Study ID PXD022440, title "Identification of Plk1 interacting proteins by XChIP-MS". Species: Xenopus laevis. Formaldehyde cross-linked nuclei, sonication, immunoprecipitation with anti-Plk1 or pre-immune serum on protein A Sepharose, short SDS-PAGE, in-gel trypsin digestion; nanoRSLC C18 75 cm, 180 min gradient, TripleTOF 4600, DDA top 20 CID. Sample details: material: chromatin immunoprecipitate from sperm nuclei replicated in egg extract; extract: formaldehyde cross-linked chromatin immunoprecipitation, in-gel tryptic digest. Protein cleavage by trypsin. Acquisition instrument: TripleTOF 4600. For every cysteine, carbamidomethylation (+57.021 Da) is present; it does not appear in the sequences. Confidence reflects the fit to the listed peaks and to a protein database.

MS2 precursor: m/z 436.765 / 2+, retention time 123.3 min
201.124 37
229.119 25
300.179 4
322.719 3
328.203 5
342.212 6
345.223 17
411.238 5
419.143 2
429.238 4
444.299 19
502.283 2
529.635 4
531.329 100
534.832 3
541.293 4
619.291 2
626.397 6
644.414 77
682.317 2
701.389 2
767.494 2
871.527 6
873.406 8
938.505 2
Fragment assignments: 345.223 [y3]; 444.299 [y4]; 531.329 [y5]; 644.414 [y6]; 229.119 [b2]; 429.238 [b4]; 328.203 [y3-NH3]; 626.397 [y6-H2O]; 201.124 [a2]
Peptide: DLLSVIGR (prob. 98%)
Formula: C38H69N11O12 | Theoretical neutral mass: 871.5127 Da | Cleavages seen: 4 of 7 | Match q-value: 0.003 | Observed mass: 871.515 Da